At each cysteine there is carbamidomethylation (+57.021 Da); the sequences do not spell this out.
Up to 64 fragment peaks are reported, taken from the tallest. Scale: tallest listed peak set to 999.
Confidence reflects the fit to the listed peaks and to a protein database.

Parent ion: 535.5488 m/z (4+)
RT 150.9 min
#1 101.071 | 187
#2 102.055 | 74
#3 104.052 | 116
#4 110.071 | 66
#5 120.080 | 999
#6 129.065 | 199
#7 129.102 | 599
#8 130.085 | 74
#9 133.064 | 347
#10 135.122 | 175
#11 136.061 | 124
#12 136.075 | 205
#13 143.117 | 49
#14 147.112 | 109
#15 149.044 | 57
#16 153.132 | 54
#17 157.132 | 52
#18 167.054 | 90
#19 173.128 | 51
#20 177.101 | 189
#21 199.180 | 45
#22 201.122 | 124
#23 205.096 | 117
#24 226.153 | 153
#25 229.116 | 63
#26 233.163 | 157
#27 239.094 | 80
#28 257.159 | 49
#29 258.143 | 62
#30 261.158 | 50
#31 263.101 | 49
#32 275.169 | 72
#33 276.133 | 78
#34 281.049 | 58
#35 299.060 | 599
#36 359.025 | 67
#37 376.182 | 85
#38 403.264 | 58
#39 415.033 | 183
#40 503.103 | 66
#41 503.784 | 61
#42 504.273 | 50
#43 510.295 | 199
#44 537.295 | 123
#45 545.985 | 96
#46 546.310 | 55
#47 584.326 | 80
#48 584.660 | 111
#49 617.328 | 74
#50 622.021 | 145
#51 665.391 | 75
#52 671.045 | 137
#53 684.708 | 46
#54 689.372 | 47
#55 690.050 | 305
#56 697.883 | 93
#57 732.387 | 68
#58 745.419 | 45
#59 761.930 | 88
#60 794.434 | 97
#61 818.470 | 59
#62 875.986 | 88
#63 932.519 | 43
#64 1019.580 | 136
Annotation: {"y1 +K": 147.112, "y2 +Q": 275.169, "y3 +K": 403.264, "y5 +YV": 665.391, "y6 +E": 794.434, "y8 +PK": 1019.580, "y8 2+": 510.295, "y11 2+ +DFL": 697.883, "y12 2+ +K": 761.930, "y13 2+ +L": 818.470, "y13 3+": 545.985, "y14 2+ +D": 875.986, "y14 3+": 584.326, "y15 2+ +L": 932.519, "y15 3+": 622.021, "y16 3+ +F": 671.045, "y17 3+ +G": 690.050, "b2 +AG": 129.065, "b3 +F": 276.133, "b6 +LDL": 617.328, "b7 +K": 745.419, "y1-H2O": 129.102, "y1-NH3": 130.085, "y2-H2O": 257.159, "y2-NH3": 258.143, "y11-NH3 2+": 689.372, "a2": 101.071, "GF-CO internal": 177.101, "LD-CO internal": 201.122, "GF internal": 205.096, "PK internal": 226.153, "LD internal": 229.116, "FL-CO internal": 233.163, "FL internal": 261.158, "DF internal": 263.101, "FLD internal": 376.182, "E immonium": 102.055, "F immonium": 120.080, "Y immonium": 136.075, "y14 3+ isotope": 584.660}
Matches:
- AGFLDLKDFLPKEYVKQK, 0.99
Molecular formula: C102H159N23O27
Calculated mass: 2138.1776 Da
Cleavages seen: 13 of 17
Source protein: Talin-1 (TLN1, Q9Y490)
Residues: 257-274
Neutral mass: 2138.166 Da

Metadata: The analysed material came from Homo sapiens. Q-Exactive Plus LC-MS/MS proteomics of cell lysate; S1-S4 are fractions or sample sets, with 'Neg' and 'Pos' probably denoting set labels. Proteins were subjected to digestion with trypsin. Method used for fragmentation: HCD.